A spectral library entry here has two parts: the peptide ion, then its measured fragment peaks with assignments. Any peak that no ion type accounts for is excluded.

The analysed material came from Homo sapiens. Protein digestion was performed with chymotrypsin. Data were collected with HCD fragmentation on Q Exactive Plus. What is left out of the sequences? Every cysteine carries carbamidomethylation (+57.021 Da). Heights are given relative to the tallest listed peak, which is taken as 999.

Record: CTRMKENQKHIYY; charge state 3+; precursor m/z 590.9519
```text
1. 110.0714 186 H immonium
2. 136.0756 999 Y immonium
3. 182.0807 262 y1
4. 223.1557 91 internal HI-CO
5. 249.1598 117 internal IY-CO
6. 251.1494 87 internal HI
7. 277.1514 42 internal IY
8. 345.1432 480 y2
9. 394.6838 46 b6-H2O++
10. 395.1751 48 b6-NH3++
11. 403.6893 50 b6++
12. 588.7819 191 b9++
13. 648.3073 825 b10-H2O++
14. 657.3080 142 b10++
15. 677.3229 75 b5
16. 705.3484 101 b11-NH3++
17. 713.8549 511 b11++
18. 795.3842 96 b12++
19. 795.8857 147 b12++ iso1
20. 1048.4557 60 b8
21. 1176.5461 83 b9
```
Match probability: 0.99

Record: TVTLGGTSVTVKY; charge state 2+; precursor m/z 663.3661
```text
1. 136.0754 37 Y immonium
2. 143.1177 33 internal LG-CO
3. 171.1134 25 internal LG
4. 173.1279 999 a2
5. 183.1124 36 b2-H2O
6. 187.1437 320 internal TL-CO
7. 201.1226 535 b2
8. 215.1378 126 internal TL
9. 254.1479 31 internal TLG-H2O
10. 272.1596 32 internal TLG
11. 284.1593 207 b3-H2O
12. 302.1702 211 b3
13. 310.1747 227 y2
14. 329.2185 36 internal TVK
15. 397.2438 75 b4-H2O
16. 409.2423 58 y3
17. 454.2628 39 b5-H2O
18. 510.2893 104 y4
19. 780.4173 52 y7-NH3
20. 798.4268 74 b9-H2O
21. 854.4521 94 y8
22. 911.4771 491 y9
23. 1024.5657 154 y10
24. 1125.6093 406 y11
```
Match probability: 0.99